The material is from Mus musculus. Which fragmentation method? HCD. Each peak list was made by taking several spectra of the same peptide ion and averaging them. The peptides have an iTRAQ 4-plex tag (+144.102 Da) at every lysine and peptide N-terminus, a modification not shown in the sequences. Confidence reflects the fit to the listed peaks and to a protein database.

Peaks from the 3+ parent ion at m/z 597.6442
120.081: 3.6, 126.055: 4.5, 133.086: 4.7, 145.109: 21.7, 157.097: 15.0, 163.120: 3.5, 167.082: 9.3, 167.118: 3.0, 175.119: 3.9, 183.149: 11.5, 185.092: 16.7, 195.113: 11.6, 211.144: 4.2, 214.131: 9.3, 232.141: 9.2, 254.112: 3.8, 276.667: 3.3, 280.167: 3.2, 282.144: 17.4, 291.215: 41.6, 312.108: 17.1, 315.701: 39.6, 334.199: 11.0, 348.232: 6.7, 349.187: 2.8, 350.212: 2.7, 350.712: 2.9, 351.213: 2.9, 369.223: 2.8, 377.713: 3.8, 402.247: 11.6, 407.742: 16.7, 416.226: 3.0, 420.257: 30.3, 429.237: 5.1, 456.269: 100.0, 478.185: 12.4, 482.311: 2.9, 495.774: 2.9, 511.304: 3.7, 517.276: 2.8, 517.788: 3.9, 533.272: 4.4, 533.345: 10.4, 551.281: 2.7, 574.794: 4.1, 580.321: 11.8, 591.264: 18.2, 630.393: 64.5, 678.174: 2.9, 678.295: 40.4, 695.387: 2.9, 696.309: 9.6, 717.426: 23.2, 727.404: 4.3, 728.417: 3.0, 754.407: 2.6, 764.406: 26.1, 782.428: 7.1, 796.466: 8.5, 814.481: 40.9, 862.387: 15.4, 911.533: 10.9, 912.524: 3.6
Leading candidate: S[Phospho]PSLSPSPPSPIEK (prob. 0.65); else SPSLS[Phospho]PSPPSPIEK (prob. 0.25)
Localization is not certain.
Species: Mus musculus
Fragment ions (first sequence):
m/z 145.109: intact tag
m/z 157.097: internal PS-CO
m/z 167.082: internal PS-H2O
m/z 167.118: internal PP-CO
m/z 183.149: internal PI-CO
m/z 185.092: internal PS
m/z 195.113: internal PP
m/z 211.144: internal PI
m/z 282.144: internal PSP
m/z 291.215: y1
m/z 312.108: b1
m/z 315.701: y4^2+
m/z 350.212: y5-H2O^2+
m/z 402.247: y2-H2O
m/z 407.742: y6^2+
m/z 420.257: y2
m/z 456.269: y7^2+
m/z 478.185: b3-H2O
m/z 511.304: b4-H3PO4
m/z 533.345: y3
m/z 591.264: b4-H2O
m/z 630.393: y4
m/z 678.295: b5-H2O
m/z 695.387: b6-H3PO4
m/z 696.309: b5
m/z 717.426: y5
m/z 796.466: y6-H2O
m/z 814.481: y6
m/z 862.387: b7-H2O
m/z 911.533: y7
m/z 912.524: y7 isotope